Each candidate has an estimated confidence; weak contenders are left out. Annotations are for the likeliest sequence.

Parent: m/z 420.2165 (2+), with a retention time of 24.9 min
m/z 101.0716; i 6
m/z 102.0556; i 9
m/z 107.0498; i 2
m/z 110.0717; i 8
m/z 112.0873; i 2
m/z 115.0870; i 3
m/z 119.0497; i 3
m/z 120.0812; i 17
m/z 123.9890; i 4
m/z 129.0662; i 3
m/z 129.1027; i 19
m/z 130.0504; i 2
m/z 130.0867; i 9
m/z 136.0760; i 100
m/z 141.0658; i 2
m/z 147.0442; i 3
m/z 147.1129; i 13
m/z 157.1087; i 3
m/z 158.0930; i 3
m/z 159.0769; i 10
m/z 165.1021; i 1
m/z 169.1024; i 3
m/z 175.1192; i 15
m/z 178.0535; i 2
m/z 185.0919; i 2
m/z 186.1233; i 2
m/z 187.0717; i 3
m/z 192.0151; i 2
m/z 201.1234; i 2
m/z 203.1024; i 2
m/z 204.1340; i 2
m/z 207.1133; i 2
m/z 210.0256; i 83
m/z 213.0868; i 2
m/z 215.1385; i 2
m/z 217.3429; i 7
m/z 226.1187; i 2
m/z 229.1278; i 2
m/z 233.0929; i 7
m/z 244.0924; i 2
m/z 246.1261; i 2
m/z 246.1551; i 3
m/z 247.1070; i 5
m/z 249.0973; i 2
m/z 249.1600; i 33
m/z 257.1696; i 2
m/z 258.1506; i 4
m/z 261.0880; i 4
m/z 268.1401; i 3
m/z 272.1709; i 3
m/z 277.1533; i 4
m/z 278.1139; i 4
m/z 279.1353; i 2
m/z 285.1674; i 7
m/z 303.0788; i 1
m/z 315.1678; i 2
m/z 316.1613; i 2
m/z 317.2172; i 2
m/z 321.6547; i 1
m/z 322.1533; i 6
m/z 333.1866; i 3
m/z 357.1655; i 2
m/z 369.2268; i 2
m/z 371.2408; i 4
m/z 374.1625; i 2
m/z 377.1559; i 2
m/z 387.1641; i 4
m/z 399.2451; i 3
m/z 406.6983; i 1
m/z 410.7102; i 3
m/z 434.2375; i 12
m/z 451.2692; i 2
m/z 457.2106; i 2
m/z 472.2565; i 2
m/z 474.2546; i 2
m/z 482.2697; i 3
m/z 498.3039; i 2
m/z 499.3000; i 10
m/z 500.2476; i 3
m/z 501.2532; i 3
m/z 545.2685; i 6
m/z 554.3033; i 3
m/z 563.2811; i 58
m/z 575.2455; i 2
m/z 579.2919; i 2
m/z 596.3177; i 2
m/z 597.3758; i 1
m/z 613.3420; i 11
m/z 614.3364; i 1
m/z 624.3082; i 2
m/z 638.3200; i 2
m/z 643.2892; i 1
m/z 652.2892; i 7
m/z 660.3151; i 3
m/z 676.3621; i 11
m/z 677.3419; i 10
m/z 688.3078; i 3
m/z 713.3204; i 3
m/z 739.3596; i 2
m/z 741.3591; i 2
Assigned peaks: 175.1192 -> y1, 246.1551 -> y2, 333.1866 -> y3, 434.2375 -> y4, 563.2811 -> y5, 676.3621 -> y6, 277.1533 -> b2, 157.1087 -> y1-18, 158.0930 -> y1-17, 229.1278 -> y2-17, 316.1613 -> y3-17, 545.2685 -> y5-18, 249.1600 -> a2, 102.0556 -> Imm-E, 112.0873 -> Imm-R-17, 136.0760 -> Imm-Y
Peptide call: YIETSAR (very strong, 99%)
Modifications: none | Precursor mass error: -0.0 ppm | Intensity explained: 41% | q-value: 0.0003 | Source protein: Ras-related protein Rab-39B (RAB39B, Q96DA2) | Protein positions: 149-155 | Organism: Homo sapiens | Stretches of unproven order: none

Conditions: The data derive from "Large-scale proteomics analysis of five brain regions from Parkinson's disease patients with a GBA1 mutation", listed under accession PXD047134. Taxonomy: Homo sapiens. Conditions of this sample: material: brain tissue; clinical group: idiopathic Parkinson's disease. Enzyme used for proteolysis: trypsin. Measured on Q Exactive HF (HCD).